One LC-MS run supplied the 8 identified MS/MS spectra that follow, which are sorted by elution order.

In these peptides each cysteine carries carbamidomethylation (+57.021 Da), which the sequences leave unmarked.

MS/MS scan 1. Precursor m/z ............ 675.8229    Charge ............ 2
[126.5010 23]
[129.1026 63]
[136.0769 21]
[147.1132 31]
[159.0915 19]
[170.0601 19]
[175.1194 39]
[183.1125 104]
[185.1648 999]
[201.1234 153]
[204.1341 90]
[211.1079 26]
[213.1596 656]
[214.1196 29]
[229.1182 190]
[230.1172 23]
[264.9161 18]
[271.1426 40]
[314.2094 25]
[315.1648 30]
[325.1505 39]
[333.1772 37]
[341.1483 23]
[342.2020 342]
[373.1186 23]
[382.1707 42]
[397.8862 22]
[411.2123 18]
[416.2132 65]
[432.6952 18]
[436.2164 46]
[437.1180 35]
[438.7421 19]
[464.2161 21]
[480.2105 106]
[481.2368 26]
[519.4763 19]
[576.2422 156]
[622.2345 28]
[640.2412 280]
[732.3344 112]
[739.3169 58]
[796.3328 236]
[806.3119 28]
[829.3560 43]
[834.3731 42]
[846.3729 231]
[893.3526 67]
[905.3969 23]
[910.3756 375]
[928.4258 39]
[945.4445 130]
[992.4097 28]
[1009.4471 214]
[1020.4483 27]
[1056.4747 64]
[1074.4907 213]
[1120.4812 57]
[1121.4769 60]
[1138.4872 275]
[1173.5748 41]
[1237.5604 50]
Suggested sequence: IVEVNGVCM(ox)EGK
P(correct): 0.99
Explained peaks: 129.1026 is y1-H2O | 147.1132 is y1 | 185.1648 is a2 | 201.1234 is internal-VE-CO | 204.1341 is y2 | 211.1079 is internal-VE-H2O | 213.1596 is b2 | 214.1196 is internal-VN | 229.1182 is internal-VE | 271.1426 is internal-VNG | 314.2094 is a3 | 315.1648 is y3-H2O | 333.1772 is y3 | 342.2020 is b3 | 416.2132 is y4-CH4SO | 437.1180 is internal-CM(ox)E | 480.2105 is y4 | 576.2422 is y5-CH4SO | 622.2345 is y5-H2O | 640.2412 is y5 | 732.3344 is y7-CH4SO | 739.3169 is y6 | 796.3328 is y7 | 846.3729 is y8-CH4SO | 893.3526 is y8-NH3 | 910.3756 is y8 | 945.4445 is y9-CH4SO | 992.4097 is y9-NH3 | 1009.4471 is y9 | 1074.4907 is y10-CH4SO | 1120.4812 is y10-H2O | 1121.4769 is y10-H2O isotope | 1138.4872 is y10 | 1237.5604 is y11

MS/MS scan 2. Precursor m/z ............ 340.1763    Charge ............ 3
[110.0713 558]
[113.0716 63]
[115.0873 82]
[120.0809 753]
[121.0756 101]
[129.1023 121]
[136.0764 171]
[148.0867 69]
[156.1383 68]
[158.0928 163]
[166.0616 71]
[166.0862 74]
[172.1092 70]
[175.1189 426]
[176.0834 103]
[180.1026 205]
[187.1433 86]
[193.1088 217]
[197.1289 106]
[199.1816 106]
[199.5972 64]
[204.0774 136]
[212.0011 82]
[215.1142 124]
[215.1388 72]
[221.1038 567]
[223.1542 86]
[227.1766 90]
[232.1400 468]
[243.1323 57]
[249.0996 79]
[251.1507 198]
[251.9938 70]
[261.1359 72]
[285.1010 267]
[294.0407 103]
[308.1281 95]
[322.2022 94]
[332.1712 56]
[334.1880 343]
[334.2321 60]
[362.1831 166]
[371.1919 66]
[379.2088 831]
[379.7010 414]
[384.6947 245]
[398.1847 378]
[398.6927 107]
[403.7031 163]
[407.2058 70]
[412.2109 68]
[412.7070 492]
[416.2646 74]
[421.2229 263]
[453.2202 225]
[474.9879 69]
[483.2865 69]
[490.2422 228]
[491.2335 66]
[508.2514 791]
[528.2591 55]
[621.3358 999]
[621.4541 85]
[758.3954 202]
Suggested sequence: LM(ox)HLEFGR
P(correct): 0.99
Explained peaks: 110.0713 is imm. H | 120.0809 is imm. F | 158.0928 is y1-NH3 | 175.1189 is y1 | 197.1289 is b2-CH4SO | 199.5972 is b3++ | 215.1142 is y2-NH3 | 215.1388 is internal-LE-CO | 223.1542 is internal-HL-CO | 232.1400 is y2 | 243.1323 is internal-LE | 251.1507 is internal-HL | 285.1010 is internal-M(ox)H | 334.1880 is b3-CH4SO | 362.1831 is y3-NH3 | 371.1919 is y6-NH3++ | 379.2088 is y3 | 379.7010 is y6++ | 398.1847 is b3 | 421.2229 is y7-CH4SO++ | 453.2202 is y7++ | 490.2422 is y4-H2O | 508.2514 is y4 | 621.3358 is y5 | 758.3954 is y6

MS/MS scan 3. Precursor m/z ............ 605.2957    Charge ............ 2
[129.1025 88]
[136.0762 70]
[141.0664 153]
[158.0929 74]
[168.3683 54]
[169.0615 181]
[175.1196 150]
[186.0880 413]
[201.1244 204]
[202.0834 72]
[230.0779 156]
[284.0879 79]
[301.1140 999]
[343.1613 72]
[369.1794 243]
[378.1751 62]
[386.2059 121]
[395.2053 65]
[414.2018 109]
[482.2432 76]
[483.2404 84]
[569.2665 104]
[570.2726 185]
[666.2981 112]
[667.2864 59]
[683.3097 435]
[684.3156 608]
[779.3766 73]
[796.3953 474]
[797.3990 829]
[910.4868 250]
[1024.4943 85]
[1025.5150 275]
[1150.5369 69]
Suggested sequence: ANDIINSSGYR
P(correct): 0.99
Explained peaks: 136.0762 is imm. Y | 158.0929 is a2 | 169.0615 is b2-NH3 | 175.1196 is y1 | 186.0880 is b2 | 202.0834 is internal-NS | 230.0779 is internal-ND | 284.0879 is b3-NH3 | 301.1140 is b3 | 343.1613 is internal-NDI | 378.1751 is y3-NH3 | 386.2059 is a4 | 395.2053 is y3 | 414.2018 is b4 | 482.2432 is y4 | 569.2665 is y5 | 683.3097 is y6 | 779.3766 is y7-NH3 | 796.3953 is y7 | 1024.4943 is y9

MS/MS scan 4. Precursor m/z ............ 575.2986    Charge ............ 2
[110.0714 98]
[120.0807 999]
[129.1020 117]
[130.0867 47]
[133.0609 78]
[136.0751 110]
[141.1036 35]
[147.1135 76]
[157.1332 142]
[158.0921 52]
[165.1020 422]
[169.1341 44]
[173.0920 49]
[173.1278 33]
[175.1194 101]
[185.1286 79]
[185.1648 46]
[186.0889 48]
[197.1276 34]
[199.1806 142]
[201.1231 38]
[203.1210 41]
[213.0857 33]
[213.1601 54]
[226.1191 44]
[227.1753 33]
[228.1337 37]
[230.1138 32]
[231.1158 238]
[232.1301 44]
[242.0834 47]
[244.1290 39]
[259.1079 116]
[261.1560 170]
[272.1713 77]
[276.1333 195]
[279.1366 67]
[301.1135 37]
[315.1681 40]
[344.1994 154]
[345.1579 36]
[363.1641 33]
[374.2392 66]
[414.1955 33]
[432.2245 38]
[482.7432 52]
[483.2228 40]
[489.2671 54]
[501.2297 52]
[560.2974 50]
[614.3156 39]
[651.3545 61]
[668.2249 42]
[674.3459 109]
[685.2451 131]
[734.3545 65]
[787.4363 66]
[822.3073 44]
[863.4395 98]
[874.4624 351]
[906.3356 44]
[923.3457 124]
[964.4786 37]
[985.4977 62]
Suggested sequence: FQSLNADINK
P(correct): 0.99
Explained peaks: 120.0807 is imm. F | 129.1020 is y1-H2O | 130.0867 is y1-NH3 | 147.1135 is y1 | 158.0921 is internal-NA-CO | 173.1278 is internal-SL-CO | 186.0889 is internal-NA | 201.1231 is internal-SL | 228.1337 is internal-LN | 244.1290 is y2-NH3 | 259.1079 is b2-NH3 | 261.1560 is y2 | 276.1333 is b2 | 301.1135 is internal-NAD | 315.1681 is internal-SLN | 345.1579 is b3-H2O | 363.1641 is b3 | 374.2392 is y3 | 414.1955 is internal-LNAD | 489.2671 is y4 | 560.2974 is y5 | 674.3459 is y6 | 787.4363 is y7 | 874.4624 is y8 | 985.4977 is y9-NH3

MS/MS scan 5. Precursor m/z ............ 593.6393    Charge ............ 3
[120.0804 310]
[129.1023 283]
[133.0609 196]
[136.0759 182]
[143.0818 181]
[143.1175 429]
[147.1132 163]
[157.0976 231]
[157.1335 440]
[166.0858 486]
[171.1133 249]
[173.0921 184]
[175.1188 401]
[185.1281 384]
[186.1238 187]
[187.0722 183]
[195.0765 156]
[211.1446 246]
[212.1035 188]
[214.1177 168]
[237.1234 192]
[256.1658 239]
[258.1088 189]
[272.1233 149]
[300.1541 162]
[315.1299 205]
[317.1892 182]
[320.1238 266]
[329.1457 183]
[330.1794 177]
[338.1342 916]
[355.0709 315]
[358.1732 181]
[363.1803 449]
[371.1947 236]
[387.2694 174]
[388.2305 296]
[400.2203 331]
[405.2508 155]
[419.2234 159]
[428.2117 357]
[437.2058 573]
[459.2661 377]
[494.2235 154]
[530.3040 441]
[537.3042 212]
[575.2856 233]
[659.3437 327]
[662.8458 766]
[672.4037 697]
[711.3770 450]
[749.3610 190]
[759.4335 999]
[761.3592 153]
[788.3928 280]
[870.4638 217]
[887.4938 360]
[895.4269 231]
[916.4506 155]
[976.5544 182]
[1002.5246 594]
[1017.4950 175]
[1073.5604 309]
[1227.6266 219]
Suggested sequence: GGVGSPPPLTQEEAAAAAR
P(correct): 0.99
Explained peaks: 175.1188 is y1 | 186.1238 is a3 | 214.1177 is b3 | 272.1233 is internal-EAA | 317.1892 is y3 | 330.1794 is y7++ | 358.1732 is b5 | 388.2305 is y4 | 405.2508 is internal-PPPL | 437.2058 is b6-H2O | 459.2661 is y5 | 530.3040 is y6 | 537.3042 is internal-PPLTQ | 659.3437 is y7 | 662.8458 is y13++ | 711.3770 is y14++ | 788.3928 is y8 | 916.4506 is y9 | 1017.4950 is y10 | 1227.6266 is y12
Probably co-isolated: LADQSGLDVIR/2 at m/z 593.83, with 185.1281 is b2 | 300.1541 is b3 | 387.2694 is y3 | 428.2117 is b4 | 672.4037 is y6 | 759.4335 is y7 | 887.4938 is y8 | 1002.5246 is y9 | 1073.5604 is y10

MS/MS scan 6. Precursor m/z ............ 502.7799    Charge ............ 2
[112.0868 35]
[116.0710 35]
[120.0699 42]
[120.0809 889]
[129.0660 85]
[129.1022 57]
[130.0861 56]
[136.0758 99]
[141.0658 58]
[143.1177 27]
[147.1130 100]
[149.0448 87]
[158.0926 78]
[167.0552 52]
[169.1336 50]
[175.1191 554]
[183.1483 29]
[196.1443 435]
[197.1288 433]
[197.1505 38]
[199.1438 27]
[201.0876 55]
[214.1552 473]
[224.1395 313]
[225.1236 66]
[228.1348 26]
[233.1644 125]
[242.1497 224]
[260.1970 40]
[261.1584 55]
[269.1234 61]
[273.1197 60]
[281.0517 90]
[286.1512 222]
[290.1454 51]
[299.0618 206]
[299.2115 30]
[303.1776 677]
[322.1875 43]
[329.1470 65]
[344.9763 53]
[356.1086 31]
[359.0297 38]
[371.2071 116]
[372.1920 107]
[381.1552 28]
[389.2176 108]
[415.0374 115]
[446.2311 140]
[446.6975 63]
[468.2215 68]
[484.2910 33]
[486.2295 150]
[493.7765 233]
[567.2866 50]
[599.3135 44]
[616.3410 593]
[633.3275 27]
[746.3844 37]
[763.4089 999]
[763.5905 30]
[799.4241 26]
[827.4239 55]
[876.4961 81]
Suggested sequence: QLFLGGVDR
P(correct): 0.99
Explained peaks: 112.0868 is imm. R-NH3 | 120.0809 is imm. F | 158.0926 is y1-NH3 | 175.1191 is y1 | 214.1552 is a2 | 224.1395 is b2-H2O | 225.1236 is b2-NH3 | 228.1348 is internal-LGG | 233.1644 is internal-LF-CO | 242.1497 is b2 | 261.1584 is internal-LF | 273.1197 is y2-NH3 | 290.1454 is y2 | 329.1470 is internal-GGVD | 371.2071 is b3-H2O | 372.1920 is b3-NH3 | 389.2176 is b3 | 446.2311 is y4 | 484.2910 is b4-H2O | 486.2295 is y5-NH3 | 493.7765 is p-H2O++ | 599.3135 is b6-NH3 | 616.3410 is b6 | 746.3844 is y7-NH3 | 763.4089 is y7 | 876.4961 is y8

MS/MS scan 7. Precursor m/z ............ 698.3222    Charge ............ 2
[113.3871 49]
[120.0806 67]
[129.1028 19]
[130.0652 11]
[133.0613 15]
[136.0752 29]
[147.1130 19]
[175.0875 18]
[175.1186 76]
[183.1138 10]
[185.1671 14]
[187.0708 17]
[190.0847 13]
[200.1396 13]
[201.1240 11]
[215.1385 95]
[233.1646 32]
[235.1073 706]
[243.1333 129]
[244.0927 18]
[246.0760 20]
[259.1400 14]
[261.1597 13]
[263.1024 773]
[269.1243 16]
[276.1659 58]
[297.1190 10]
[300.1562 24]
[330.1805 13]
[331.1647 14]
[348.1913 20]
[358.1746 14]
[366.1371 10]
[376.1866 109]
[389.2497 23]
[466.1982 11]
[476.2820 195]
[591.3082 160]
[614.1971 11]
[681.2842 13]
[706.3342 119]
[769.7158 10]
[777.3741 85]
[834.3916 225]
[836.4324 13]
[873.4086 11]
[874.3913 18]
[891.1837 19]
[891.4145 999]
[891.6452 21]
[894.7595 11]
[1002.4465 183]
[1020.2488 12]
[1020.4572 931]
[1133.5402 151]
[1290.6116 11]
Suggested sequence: DFIEGGADDSITR
P(correct): 0.99
Explained peaks: 120.0806 is imm. F | 175.1186 is y1 | 183.1138 is internal-SI-H2O | 187.0708 is internal-EG | 201.1240 is internal-SI | 215.1385 is internal-IT | 233.1646 is internal-FI-CO | 235.1073 is a2 | 243.1333 is internal-IE | 244.0927 is internal-EGG | 259.1400 is y2-NH3 | 261.1597 is internal-FI | 263.1024 is b2 | 276.1659 is y2 | 300.1562 is internal-IEG | 348.1913 is a3 | 358.1746 is b3-H2O | 376.1866 is b3 | 389.2497 is y3 | 476.2820 is y4 | 591.3082 is y5 | 706.3342 is y6 | 777.3741 is y7 | 834.3916 is y8 | 873.4086 is y9-H2O | 874.3913 is y9-NH3 | 891.4145 is y9 | 1002.4465 is y10-H2O | 1020.4572 is y10 | 1133.5402 is y11

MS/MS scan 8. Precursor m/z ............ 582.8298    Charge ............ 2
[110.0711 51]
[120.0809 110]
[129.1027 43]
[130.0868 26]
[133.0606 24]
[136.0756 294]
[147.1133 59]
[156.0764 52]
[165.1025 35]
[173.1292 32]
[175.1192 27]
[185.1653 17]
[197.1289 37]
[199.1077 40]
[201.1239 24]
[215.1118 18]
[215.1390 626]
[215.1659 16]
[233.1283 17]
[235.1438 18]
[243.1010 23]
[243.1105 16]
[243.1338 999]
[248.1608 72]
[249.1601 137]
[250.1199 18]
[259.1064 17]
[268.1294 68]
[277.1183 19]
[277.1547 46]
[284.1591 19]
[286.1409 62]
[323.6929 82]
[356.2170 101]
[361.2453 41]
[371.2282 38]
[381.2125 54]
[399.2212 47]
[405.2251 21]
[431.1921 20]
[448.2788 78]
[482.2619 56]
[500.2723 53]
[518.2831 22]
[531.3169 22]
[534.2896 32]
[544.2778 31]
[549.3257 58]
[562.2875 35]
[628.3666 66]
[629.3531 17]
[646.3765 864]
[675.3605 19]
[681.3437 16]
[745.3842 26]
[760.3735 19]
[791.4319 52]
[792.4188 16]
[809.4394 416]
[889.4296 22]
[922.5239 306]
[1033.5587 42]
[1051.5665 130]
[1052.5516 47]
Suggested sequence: IEIYPTSLTK
P(correct): 0.99
Explained peaks: 129.1027 is y1-H2O | 130.0868 is y1-NH3 | 136.0756 is imm. Y | 147.1133 is y1 | 173.1292 is internal-SL-CO | 199.1077 is internal-PT | 201.1239 is internal-SL | 215.1390 is a2 | 243.1338 is b2 | 248.1608 is y2 | 249.1601 is internal-IY-CO | 268.1294 is internal-PTS-H2O | 277.1547 is internal-IY | 286.1409 is internal-PTS | 323.6929 is y6++ | 356.2170 is b3 | 361.2453 is y3 | 399.2212 is internal-PTSL | 405.2251 is y7++ | 448.2788 is y4 | 500.2723 is internal-PTSLT | 531.3169 is y5-H2O | 549.3257 is y5 | 628.3666 is y6-H2O | 629.3531 is y6-NH3 | 646.3765 is y6 | 791.4319 is y7-H2O | 792.4188 is y7-NH3 | 809.4394 is y7 | 922.5239 is y8 | 1033.5587 is y9-H2O | 1051.5665 is y9

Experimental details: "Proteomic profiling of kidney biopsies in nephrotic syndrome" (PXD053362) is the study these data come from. This one is from Homo sapiens. The sample: material: laser-microdissected kidney biopsy tissue (FFPE); clinical group: idiopathic nephrotic syndrome. For digestion, trypsin was used. Instrument: Orbitrap Exploris 480; fragmentation: HCD.